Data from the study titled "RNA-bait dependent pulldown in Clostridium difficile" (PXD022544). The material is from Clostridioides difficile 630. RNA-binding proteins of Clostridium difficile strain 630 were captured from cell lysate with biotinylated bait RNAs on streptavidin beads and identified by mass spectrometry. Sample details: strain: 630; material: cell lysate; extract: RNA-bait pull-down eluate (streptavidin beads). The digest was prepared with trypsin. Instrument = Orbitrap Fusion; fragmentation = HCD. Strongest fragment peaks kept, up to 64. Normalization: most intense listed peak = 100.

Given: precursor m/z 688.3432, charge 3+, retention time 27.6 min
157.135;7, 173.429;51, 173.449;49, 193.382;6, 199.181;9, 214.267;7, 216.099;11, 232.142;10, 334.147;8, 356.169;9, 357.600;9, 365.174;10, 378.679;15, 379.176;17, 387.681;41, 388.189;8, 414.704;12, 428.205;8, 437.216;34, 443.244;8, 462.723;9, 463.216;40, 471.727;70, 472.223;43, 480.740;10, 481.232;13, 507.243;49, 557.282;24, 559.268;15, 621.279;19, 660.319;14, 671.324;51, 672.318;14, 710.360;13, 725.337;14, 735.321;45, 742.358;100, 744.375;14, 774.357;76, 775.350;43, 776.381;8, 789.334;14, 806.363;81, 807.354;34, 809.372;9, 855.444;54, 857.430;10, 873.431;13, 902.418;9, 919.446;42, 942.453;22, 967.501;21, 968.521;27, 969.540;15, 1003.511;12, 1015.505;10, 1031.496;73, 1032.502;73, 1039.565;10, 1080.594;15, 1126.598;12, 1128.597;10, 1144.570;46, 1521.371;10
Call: (ac)-M(ox)RVNTNVSALIANNQM(ox)GR
Confidence: 0.99
Other possibilities: -
Precursor mass error: +1.4 ppm | Intensity explained: 71% | Cleavages seen: 13 of 17 | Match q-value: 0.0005 | Protein: Flagellin (fliC, Q18CX7) | Protein positions: 1-18 | Species: Clostridioides difficile | Stretches of unproven order: M1-N4, G17-R18
Assigned peaks: 232.142 y2; 379.176 y3; 507.243 y4; 621.279 y5; 735.321 y6; 806.363 y7; 919.446 y8; 559.268 b4; 660.319 b5; 774.357 b6; 387.681 b6²⁺; 873.431 b7; 437.216 b7²⁺; 480.740 b8²⁺; 1031.496 b9; 1144.570 b10; 557.282 y5-CH4SO; 671.324 y6-CH4SO; 742.358 y7-CH4SO; 789.334 y7-NH3; 855.444 y8-CH4SO; 902.418 y8-NH3; 1015.505 y9-NH3; 1039.565 y10-CH4SO; 1126.598 y11-CH4SO; 744.375 y14-NH3²⁺; 710.360 b6-CH4SO; 378.679 b6-H2O²⁺; 428.205 b7-H2O²⁺; 942.453 b8-H2O; 471.727 b8-H2O²⁺; 472.223 b8-NH3²⁺; 967.501 b9-CH4SO; 216.099 internal NT; 1032.502 b9 iso1